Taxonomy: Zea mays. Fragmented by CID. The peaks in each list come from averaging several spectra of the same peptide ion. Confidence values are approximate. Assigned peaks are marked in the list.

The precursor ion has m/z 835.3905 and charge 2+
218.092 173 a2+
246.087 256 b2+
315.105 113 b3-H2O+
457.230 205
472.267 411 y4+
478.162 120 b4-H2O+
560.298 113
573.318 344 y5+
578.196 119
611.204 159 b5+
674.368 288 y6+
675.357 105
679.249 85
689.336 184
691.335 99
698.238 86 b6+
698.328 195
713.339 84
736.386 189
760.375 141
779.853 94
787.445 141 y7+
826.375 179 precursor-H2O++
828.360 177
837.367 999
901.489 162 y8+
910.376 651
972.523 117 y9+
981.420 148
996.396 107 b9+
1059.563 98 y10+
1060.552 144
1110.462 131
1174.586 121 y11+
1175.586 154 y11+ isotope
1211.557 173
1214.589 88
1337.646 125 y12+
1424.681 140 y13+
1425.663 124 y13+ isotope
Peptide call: NMSYDSANLTTPDIK [high]
Modifications: none; Chemical formula: C70H112N18O27S; Calculated mass: 1668.7665 Da; Matched intensity: 45%; Order taken from the database: N1-M2, P12-K15